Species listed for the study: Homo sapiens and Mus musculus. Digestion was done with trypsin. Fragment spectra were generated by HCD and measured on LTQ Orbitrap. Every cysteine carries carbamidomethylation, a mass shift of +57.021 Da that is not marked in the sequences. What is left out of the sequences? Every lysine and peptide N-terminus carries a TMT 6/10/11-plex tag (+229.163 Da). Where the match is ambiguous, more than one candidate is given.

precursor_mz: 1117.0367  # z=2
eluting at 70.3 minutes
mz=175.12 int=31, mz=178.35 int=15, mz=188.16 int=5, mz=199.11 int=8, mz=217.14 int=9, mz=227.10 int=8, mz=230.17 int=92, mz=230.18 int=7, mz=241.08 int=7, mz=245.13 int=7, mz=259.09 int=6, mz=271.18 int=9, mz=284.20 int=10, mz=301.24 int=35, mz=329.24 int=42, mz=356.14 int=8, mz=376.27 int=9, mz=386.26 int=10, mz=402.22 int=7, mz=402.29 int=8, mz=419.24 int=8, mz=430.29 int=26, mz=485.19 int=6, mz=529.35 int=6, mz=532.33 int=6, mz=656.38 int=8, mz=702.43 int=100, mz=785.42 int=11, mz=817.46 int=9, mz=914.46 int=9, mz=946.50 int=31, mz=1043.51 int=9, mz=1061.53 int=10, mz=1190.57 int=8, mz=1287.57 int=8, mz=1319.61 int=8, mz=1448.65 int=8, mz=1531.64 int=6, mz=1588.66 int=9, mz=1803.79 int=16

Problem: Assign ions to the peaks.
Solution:
702.43 → y6
230.17 → tag ion
329.24 → b1
301.24 → a1
946.50 → y8
175.12 → y1
430.29 → b2
1803.79 → y15
785.42 → b5
284.20 → GII internal
1061.53 → y9
914.46 → b6
1588.66 → b12
271.18 → y2-NH3
217.14 → IM-CO internal
817.46 → y7
1043.51 → b7
227.10 → PE internal
199.11 → TP internal
402.29 → a2
656.38 → b4
419.24 → y3
1319.61 → y11
356.14 → PEE internal
1190.57 → y10
1448.65 → y12
1287.57 → b9
245.13 → IM internal
402.22 → y3-NH3
241.08 → EE-H2O internal
1531.64 → b11
532.33 → y4
485.19 → PEEE internal
259.09 → EE internal

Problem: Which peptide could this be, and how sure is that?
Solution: VTPEEEEEDEDGIIMIR - 0.99

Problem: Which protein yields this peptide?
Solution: Sodium/hydrogen exchanger 1 (Slc9a1, Q61165, Mus musculus), residues 754 to 770.

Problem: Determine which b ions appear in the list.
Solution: b1, b2, b4, b5, b6, b7, b9, b11 and b12.